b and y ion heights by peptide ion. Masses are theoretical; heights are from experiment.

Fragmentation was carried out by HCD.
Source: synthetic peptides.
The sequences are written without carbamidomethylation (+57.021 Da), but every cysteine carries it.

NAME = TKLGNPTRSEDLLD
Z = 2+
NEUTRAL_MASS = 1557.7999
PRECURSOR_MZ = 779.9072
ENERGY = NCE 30
mz	norm. int.	ion
230.150	0.727	b2+
247.129	0.273	y2+
343.234	0.409	b3+
400.255	0.091	b4+
514.298	0.182	b5+
600.304	0.727	b11++
656.846	1.000	b12++
713.388	0.773	b13++
729.383	0.091	y13++
868.500	0.045	b8+
1045.516	0.818	y9+
1084.575	0.136	b10+
1159.559	0.091	y10+
1199.601	0.182	b11+
1216.580	0.773	y11+
1312.686	0.273	b12+
1329.664	0.682	y12+

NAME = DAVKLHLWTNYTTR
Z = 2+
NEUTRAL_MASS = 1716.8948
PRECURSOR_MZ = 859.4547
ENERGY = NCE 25
mz	norm. int.	ion
175.119	0.090	y1+
187.071	0.090	b2+
276.167	0.030	y2+
286.140	0.140	b3+
377.214	0.060	y3+
414.235	0.130	b4+
527.319	0.480	b5+
540.278	0.060	y4+
596.299	0.080	y9++
652.841	0.080	y10++
654.321	0.080	y5+
664.378	0.320	b6+
716.888	0.540	y11++
755.368	0.220	y6+
766.423	0.150	y12++
777.462	0.410	b7+
801.941	0.400	y13++
941.448	0.680	y7+
963.541	0.140	b8+
1054.532	0.570	y8+
1178.632	0.040	b10+
1191.591	1.000	y9+
1304.675	0.480	y10+
1341.695	0.030	b11+
1432.770	0.090	y11+

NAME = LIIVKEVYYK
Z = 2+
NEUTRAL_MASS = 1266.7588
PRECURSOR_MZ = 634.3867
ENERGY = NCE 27
mz	norm. int.	ion
147.113	0.150	y1+
227.175	0.690	b2+
310.176	0.120	y2+
340.259	0.310	b3+
415.226	0.080	y6++
439.328	0.060	b4+
464.761	0.050	y7++
473.239	0.100	y3+
521.303	1.000	y8++
572.308	0.070	y4+
577.845	0.270	y9++
696.465	0.050	b6+
701.350	0.190	y5+
795.534	0.060	b7+
829.445	0.440	y6+
928.514	0.570	y7+
958.597	0.110	b8+
1041.598	0.740	y8+
1121.661	0.060	b9+
1154.682	0.020	y9+

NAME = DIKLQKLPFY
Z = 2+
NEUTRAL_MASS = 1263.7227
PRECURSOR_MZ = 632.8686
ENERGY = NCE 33
mz	norm. int.	ion
182.081	0.160	y1+
229.118	0.110	b2+
329.150	0.310	y2+
357.213	0.080	b3+
420.271	0.060	b7++
426.202	1.000	y3+
468.797	0.100	b8++
470.297	0.280	b4+
518.813	0.600	y8++
539.286	0.180	y4+
542.332	0.080	b9++
575.355	0.180	y9++
598.356	0.110	b5+
667.381	0.120	y5+
726.451	0.070	b6+
795.440	0.100	y6+
839.535	0.270	b7+
908.524	0.120	y7+
1036.619	0.070	y8+
1083.656	0.020	b9+

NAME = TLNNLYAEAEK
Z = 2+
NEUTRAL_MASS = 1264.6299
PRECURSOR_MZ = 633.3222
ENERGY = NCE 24
mz	norm. int.	ion
147.113	0.070	y1+
215.139	0.610	b2+
276.155	0.050	y2+
329.182	0.100	b3+
347.193	0.120	y3+
443.225	0.110	b4+
476.235	0.100	y4+
526.256	0.180	y9++
547.272	0.320	y5+
556.309	0.170	b5+
582.798	0.090	y10++
710.336	0.820	y6+
719.372	0.020	b6+
823.420	0.250	y7+
919.452	0.010	b8+
937.463	0.260	y8+
1051.505	1.000	y9+
1164.589	0.010	y10+

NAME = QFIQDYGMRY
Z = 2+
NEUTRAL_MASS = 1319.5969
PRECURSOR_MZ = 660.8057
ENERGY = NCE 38
mz	norm. int.	ion
182.081	0.040	y1+
276.134	0.170	b2+
338.182	0.070	y2+
389.218	0.080	b3+
469.223	0.050	y3+
526.244	0.610	y4+
570.269	0.080	b9++
689.308	1.000	y5+
804.334	0.390	y6+
932.393	0.510	y7+
1045.477	0.390	y8+
1192.546	0.070	y9+

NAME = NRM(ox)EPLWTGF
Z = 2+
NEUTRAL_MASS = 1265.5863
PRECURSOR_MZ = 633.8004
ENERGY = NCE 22
mz	norm. int.	ion
166.086	0.290	y1+
223.108	0.370	y2+
271.151	0.020	b2+
324.155	0.810	y3+
379.187	0.020	b6++
418.187	0.020	b3+
472.226	0.340	b7++
510.235	0.280	y4+
522.750	0.960	b8++
547.229	0.280	b4+
551.261	0.350	b9++
623.319	0.010	y5+
644.282	0.030	b5+
720.372	0.190	y6+
757.366	0.610	b6+
943.445	1.000	b7+
1044.493	0.290	b8+
1101.515	0.110	b9+

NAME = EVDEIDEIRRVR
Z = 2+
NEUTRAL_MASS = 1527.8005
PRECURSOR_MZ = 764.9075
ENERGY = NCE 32
mz	norm. int.	ion
175.119	0.230	y1+
229.118	0.030	b2+
274.187	0.080	y2+
344.145	0.030	b3+
414.762	1.000	y6++
430.288	0.100	y3+
472.275	0.050	y7++
473.188	0.090	b4+
528.817	0.270	y8++
586.272	0.030	b5+
593.339	0.940	y9++
628.318	0.080	b10++
650.852	0.060	y10++
677.852	0.330	b11++
699.474	0.030	y5+
700.386	0.170	y11++
701.299	0.030	b6+
828.516	0.020	y6+
1099.527	0.050	b9+
1255.628	0.020	b10+
1354.696	0.050	b11+

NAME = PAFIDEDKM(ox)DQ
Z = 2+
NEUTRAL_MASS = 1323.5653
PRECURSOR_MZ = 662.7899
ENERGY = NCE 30
mz	norm. int.	ion
147.076	0.550	y1+
169.097	1.000	b2+
262.103	0.100	y2+
316.166	0.830	b3+
409.139	0.070	y3+
429.250	0.120	b4+
537.234	0.100	y4+
544.277	0.100	b5+
589.755	0.090	b10++
652.261	0.140	y5+
781.303	0.140	y6+
788.346	0.060	b7+
896.330	0.420	y7+
916.441	0.060	b8+
1009.414	0.210	y8+
1156.483	0.260	y9+
1178.503	0.050	b10+
1227.520	0.130	y10+

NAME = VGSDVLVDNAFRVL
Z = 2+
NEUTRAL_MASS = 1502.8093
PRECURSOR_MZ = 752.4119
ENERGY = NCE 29
mz	norm. int.	ion
132.102	0.100	y1+
157.097	0.070	b2+
359.156	0.500	b4+
387.271	0.110	y3+
458.225	0.240	b5+
534.340	0.140	y4+
571.309	0.300	b6+
605.377	0.100	y5+
637.330	0.080	b12++
670.377	0.070	b7+
686.865	0.130	b13++
719.420	0.340	y6+
834.447	0.840	y7+
933.515	0.990	y8+
1046.599	1.000	y9+
1145.668	0.210	y10+
1260.695	0.110	y11+
1347.727	0.060	y12+
1404.748	0.090	y13+

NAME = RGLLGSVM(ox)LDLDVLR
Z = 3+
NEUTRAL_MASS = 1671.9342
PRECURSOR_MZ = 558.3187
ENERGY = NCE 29
mz	norm. int.	ion
175.119	0.080	y1+
288.203	0.070	y2+
292.679	0.040	b6++
308.195	0.020	y5++
327.214	0.040	b3+
342.214	0.110	b7++
387.271	0.180	y3+
415.731	0.290	b8++
422.250	0.030	y7++
440.298	0.100	b4+
472.273	0.020	b9++
495.768	0.170	y8++
497.319	0.110	b5+
502.298	0.400	y4+
529.787	0.050	b10++
545.302	0.040	y9++
584.352	0.530	b6+
615.382	0.560	y5+
683.420	1.000	b7+
730.409	0.940	y6+
830.455	0.410	b8+
843.493	0.870	y7+
943.539	0.020	b9+
990.529	0.240	y8+
1058.566	0.080	b10+

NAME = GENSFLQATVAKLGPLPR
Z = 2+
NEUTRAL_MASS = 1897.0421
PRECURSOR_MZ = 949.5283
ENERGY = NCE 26
mz	norm. int.	ion
175.119	0.170	y1+
272.172	0.310	y2+
388.146	0.050	b4+
482.309	0.100	y4+
535.215	0.160	b5+
539.330	0.920	y5+
625.883	0.230	y12++
648.299	0.310	b6+
652.414	0.570	y6+
682.425	0.510	y13++
755.959	0.270	y14++
776.357	0.280	b7+
780.509	0.370	y7+
799.475	0.240	y15++
851.546	0.770	y8+
856.496	0.640	y16++
1047.510	0.080	b10+
1051.662	0.970	y10+
1118.548	0.080	b11+
1122.699	1.000	y11+
1246.643	0.070	b12+
1250.758	0.980	y12+
1359.727	0.330	b13+
1363.842	0.570	y13+